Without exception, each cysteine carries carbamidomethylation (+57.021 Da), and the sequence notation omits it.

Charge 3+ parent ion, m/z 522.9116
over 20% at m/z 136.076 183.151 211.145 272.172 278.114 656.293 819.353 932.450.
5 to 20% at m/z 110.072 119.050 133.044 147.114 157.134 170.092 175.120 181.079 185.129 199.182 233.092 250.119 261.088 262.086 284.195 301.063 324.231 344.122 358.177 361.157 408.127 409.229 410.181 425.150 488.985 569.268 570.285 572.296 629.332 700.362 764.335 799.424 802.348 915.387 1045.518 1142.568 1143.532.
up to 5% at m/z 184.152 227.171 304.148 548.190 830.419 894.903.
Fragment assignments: {"H immonium": 110.07, "C(cam) immonium": 133.04, "Y immonium": 136.08, "y1": 175.12, "PI internal": 211.15, "a2": 250.12, "b2-NH3": 261.09, "NM(ox) internal": 262.09, "y2": 272.17, "b2": 278.11, "PIL internal": 324.23, "M(ox)PI internal": 358.18, "b3-NH3": 408.13, "y3": 409.23, "y6^2": 410.18, "b3": 425.15, "YSCH internal": 548.19, "y4": 569.27, "y5": 656.29, "y6": 819.35, "y7": 932.45, "y8": 1045.52, "y9": 1142.57}
Possible sequences:
#1 YNM(ox)PILYSCHPR [high]
Mods: oxidation on M3
Calculated monoisotopic mass: 1565.7119 Da
Mass error: +0.7 ppm
Explained intensity: 67%
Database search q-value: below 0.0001
From protein: UDP-N-acetylglucosamine 2-epimerase (cps4L, A0A0H2UNJ4)
Precursor neutral mass: 1565.713 Da
Residues whose order the peaks leave open: Y1-N2

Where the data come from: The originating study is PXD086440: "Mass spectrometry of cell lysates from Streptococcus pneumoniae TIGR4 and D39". The study's record names Streptococcus pneumoniae TIGR4 and Streptococcus pneumoniae D39. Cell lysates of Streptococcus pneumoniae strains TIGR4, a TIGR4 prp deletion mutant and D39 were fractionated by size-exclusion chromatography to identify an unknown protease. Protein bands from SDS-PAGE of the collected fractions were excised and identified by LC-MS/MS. Recorded for this sample: strain: TIGR4; genotype: wild type; material: cell lysate; extract: size-exclusion fractions 4-5, >10 kDa, SDS-PAGE band. Protein cleavage by trypsin. Which instrument? Q Exactive HF.